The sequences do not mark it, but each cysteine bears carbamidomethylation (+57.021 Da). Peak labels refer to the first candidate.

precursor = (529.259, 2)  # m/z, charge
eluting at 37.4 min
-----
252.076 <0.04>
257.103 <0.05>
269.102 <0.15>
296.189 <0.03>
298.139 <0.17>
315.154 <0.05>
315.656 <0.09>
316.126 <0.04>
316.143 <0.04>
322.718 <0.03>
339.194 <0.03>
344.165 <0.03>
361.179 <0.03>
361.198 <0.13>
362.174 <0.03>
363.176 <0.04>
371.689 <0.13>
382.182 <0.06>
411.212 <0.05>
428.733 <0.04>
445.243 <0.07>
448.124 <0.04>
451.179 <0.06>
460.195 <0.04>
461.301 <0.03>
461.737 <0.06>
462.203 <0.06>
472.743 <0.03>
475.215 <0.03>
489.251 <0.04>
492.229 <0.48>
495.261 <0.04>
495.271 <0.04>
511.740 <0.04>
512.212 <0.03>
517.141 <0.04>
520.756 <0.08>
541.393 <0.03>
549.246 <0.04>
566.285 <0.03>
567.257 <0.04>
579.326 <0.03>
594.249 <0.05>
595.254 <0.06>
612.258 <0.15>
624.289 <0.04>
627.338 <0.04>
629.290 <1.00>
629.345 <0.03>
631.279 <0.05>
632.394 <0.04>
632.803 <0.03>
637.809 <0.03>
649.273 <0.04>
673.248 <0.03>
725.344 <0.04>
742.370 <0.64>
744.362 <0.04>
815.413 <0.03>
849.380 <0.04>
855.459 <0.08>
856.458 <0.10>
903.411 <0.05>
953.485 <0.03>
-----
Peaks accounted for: y2 +WR at 361.198, y3 +M at 492.229, y4 +H at 629.290, y4++ at 315.154, y5 +L at 742.370, y5++ at 371.689, y6 +L at 855.459, b3 +DSL at 316.143, b5 +LH at 566.285, y2-NH3 at 344.165, y3-NH3 at 475.215, y4-NH3 at 612.258, y5-NH3 at 725.344, y5-NH3++ at 363.176, b3-H2O at 298.139, b4-H2O at 411.212, precursor-NH3++ at 520.756, int. HM at 269.102, int. LHM at 382.182, int. LLHM at 495.271
Best hit: DSLLHMWR
Certainty: 0.98
Mods: none | Molecular formula: C47H72N14O12S | Matched intensity: 65% | Observed mass: 1056.503 Da

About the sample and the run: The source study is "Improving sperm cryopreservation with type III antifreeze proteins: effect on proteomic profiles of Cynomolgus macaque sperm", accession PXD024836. Sample details: organism: Macaca fascicularis; material: sperm. Digestion protease: trypsin. Mass spectrometer used: timsTOF Pro.